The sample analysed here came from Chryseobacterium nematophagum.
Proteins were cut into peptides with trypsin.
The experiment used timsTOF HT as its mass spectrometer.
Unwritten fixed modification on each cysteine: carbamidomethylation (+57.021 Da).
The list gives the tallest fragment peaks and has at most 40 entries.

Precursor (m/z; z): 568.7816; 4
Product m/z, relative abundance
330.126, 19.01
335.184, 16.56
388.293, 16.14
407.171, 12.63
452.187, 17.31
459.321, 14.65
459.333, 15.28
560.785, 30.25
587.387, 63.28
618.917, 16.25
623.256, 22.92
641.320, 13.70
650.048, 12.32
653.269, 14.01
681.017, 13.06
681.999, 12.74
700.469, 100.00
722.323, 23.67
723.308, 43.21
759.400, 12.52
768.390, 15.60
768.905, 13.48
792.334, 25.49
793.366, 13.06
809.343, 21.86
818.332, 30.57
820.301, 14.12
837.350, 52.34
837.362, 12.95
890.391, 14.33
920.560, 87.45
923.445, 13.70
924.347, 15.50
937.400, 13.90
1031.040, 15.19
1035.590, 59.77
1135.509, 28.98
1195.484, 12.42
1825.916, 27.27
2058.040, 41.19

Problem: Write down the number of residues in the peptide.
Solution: 20 residues.

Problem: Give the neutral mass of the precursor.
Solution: In daltons, 2271.097, from (m/z − 1.00728) × 4.

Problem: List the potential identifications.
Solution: {"DVDVNGHAENWDGYLQAIKK": "99%"}

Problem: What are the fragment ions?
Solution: {"y3": 388.293, "y4": 459.333, "y5": 587.387, "y6": 700.469, "y8": 920.560, "y9": 1035.590, "y13^2": 768.390, "y18": 2058.040, "b3": 330.126, "b9": 937.400, "y13-18^2": 759.400, "y16-18": 1825.916, "internal-HAEN": 452.187}

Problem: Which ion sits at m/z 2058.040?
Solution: For m/z 2058.040, the assignment is y18: the last 18 residues (DVNGHAENWDGYLQAIKK), charge 1+.